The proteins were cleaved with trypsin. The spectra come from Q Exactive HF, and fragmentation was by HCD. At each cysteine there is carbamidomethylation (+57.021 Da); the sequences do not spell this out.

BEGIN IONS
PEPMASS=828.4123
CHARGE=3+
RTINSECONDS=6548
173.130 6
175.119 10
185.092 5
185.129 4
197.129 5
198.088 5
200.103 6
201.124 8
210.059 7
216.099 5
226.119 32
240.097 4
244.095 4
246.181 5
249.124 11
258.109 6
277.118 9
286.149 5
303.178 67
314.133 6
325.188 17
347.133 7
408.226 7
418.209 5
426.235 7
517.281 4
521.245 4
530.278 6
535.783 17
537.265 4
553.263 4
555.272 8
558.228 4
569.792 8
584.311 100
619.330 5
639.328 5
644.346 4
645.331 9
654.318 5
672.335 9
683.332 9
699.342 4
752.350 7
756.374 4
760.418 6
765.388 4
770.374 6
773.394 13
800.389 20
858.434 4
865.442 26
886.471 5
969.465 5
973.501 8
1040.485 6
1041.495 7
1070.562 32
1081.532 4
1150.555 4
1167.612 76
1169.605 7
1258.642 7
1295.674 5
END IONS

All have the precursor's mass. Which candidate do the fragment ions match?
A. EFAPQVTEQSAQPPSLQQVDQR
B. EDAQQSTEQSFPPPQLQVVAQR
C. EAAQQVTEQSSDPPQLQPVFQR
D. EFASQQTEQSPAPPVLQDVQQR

Option A, EFAPQVTEQSAQPPSLQQVDQR.

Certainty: confident
Matched peaks: int(VT-CO) (173.130) | y1 (175.119) | int(PS) (185.092) | int(QS-H2O) (198.088) | int(AQ) (200.103) | int(VT) (201.124) | int(QS) (216.099) | int(PQ) (226.119) | int(EQ-H2O) (240.097) | int(DQ) (244.095) | a2 (249.124) | int(EQ) (258.109) | b2 (277.118) | y2-NH3 (286.149) | y2 (303.178) | int(PQV) (325.188) | y3 (418.209) | int(PQVT) (426.235) | y9^2 (535.783) | y10^2 (584.311) | y11-H2O^2 (639.328) | y5 (645.331) | b6-H2O (654.318) | b6 (672.335) | int(PQVTEQ) (683.332) | y7 (886.471) | y8 (973.501) | y9 (1070.562) | y10 (1167.612) | y11 (1295.674)